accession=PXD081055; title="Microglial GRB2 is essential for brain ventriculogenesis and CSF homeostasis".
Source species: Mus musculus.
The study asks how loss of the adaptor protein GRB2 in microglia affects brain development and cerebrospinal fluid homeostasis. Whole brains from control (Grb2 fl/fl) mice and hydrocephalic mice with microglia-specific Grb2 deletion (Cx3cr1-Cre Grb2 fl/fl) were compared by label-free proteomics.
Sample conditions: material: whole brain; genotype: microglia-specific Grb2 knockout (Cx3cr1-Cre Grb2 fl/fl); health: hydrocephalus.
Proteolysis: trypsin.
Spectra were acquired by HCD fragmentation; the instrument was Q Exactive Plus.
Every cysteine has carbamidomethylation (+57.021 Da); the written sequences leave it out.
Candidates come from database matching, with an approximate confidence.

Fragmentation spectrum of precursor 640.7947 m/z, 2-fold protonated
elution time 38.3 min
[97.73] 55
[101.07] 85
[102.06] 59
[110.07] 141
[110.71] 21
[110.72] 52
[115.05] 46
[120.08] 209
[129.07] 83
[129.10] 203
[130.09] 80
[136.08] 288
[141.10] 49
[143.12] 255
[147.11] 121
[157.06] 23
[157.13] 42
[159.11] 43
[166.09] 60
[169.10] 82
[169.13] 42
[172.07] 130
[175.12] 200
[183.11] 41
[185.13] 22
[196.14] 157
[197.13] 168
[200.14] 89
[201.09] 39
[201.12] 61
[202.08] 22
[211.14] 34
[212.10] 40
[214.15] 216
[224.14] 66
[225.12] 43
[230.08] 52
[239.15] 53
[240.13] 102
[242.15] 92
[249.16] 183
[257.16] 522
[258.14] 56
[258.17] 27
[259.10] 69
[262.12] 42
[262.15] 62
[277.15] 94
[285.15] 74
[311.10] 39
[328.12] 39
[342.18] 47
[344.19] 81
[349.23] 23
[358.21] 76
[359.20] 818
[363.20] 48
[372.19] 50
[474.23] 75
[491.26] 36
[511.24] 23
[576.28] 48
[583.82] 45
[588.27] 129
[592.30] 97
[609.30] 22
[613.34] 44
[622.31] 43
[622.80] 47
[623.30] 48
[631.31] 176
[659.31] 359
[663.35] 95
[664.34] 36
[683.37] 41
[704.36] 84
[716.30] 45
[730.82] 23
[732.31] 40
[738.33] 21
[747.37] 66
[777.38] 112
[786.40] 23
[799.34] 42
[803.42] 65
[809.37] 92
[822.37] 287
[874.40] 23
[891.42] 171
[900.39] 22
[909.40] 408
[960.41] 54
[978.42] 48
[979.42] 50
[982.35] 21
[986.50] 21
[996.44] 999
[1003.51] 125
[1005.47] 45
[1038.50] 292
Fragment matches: 115.05 (b2), 136.08 (imm(Y)), 172.07 (b3), 175.12 (y1), 240.13 (internal GIS-H2O), 257.16 (a4), 258.14 (internal GIS), 262.15 (y2), 285.15 (b4), 342.18 (y3-NH3), 344.19 (a5), 359.20 (y3), 372.19 (b5), 474.23 (y4), 588.27 (y5), 659.31 (y6), 822.37 (y7), 909.40 (y8), 978.42 (y9-H2O), 979.42 (y9-NH3), 996.44 (y9)
Top candidate: GGGISSYANDPSR
Match confidence: very strong
Elemental formula: C52H81N17O21 | Mass error: -3.5 ppm | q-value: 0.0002 | Protein match: Ectonucleoside triphosphate diphosphohydrolase 2 (Entpd2, O55026) | Protein positions: 79-91 | Organism: Mus musculus | Measured neutral mass: 1279.575 Da